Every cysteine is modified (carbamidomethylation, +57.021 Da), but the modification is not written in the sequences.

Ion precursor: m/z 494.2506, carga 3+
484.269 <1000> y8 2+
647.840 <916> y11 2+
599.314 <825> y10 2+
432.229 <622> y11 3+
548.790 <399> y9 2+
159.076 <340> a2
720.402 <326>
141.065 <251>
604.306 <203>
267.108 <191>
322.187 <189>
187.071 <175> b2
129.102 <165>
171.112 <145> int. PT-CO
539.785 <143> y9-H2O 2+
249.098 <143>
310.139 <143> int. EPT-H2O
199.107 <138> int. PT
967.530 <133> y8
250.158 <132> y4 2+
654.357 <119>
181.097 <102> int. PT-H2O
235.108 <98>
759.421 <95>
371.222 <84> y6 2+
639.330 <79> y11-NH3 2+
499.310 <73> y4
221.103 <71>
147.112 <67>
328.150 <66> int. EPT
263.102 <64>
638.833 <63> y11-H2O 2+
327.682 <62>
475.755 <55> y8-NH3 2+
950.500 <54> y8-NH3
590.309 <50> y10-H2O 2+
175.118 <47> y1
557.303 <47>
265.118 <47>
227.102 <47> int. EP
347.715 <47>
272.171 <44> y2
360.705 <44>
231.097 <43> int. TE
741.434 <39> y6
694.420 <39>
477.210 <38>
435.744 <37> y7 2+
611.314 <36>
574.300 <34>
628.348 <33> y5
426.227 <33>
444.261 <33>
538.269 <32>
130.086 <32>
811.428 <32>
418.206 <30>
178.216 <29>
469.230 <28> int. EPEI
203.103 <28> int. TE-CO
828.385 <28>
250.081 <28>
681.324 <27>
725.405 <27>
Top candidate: GEPTEPEIEARPR
P(correct): 0.99
Other candidates: nothing close
PTMs: none; Elemental formula: C62H101N19O23; Explained intensity: 69%; Protein: Monocarboxylate transporter 3 (SLC16A8, O95907); Location: 486-498; Species: Homo sapiens; Measured neutral mass: 1479.730 Da; Residues whose order the peaks leave open: G1-E2, A10-R11

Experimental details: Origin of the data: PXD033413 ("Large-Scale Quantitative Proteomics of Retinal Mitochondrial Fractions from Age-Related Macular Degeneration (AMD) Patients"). The sample was obtained from Homo sapiens. Conditions of this sample: material: retinal pigment epithelium, organelle-enriched fraction; clinical group: no AMD (Minnesota Grading System stage 1). Protease used: trypsin. Source instrument: Orbitrap Fusion Lumos.